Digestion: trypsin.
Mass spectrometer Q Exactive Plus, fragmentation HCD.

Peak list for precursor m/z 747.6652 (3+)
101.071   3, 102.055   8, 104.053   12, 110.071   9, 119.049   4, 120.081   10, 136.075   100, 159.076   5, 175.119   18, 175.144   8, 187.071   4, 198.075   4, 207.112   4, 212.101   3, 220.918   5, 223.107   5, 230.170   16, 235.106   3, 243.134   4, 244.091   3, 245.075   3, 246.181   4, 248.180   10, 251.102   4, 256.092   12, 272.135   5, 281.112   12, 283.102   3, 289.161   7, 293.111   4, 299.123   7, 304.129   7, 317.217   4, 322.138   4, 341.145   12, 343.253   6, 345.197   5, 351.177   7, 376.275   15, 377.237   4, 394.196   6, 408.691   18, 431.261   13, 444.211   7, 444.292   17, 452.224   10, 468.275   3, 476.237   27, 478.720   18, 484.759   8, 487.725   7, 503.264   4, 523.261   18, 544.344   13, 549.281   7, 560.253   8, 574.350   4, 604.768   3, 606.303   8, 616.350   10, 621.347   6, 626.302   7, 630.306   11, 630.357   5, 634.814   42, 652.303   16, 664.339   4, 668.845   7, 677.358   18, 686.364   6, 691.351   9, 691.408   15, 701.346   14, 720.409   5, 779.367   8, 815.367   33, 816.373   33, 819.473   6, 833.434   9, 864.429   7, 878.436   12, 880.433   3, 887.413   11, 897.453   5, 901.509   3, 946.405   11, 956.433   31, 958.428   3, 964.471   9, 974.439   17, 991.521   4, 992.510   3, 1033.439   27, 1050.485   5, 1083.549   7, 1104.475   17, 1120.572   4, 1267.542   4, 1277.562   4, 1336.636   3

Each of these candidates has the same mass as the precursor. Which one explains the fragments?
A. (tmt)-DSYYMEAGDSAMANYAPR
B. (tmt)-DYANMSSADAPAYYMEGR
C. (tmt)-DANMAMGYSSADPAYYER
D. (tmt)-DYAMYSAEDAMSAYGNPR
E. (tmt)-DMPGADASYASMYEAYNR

E - (tmt)-DMPGADASYASMYEAYNR. The counts of b and y ions that match are 3 for A, 2 for B, 2 for C, 3 for D and 17 for E.

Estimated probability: 0.99
Assigned peaks:
102.055	immonium E
104.053	immonium M
136.075	immonium Y
159.076	int AS
175.119	y1
187.071	int AD
207.112	int YA-CO
223.107	int SY-CO
230.170	intact tag
235.106	int YA
244.091	int GAD
251.102	int SY
272.135	y2-NH3
289.161	y2
293.111	int YE
304.129	int ASY-H2O
322.138	int ASY
341.145	int PGAD
345.197	b1
452.224	y3
476.237	b2
523.261	y4
630.306	b4
652.303	y5
701.346	b5
815.367	y6
816.373	b6
887.413	b7
946.405	y7
956.433	b8-H2O
974.439	b8
1033.439	y8
1104.475	y9
1267.542	y10
1277.562	b11-H2O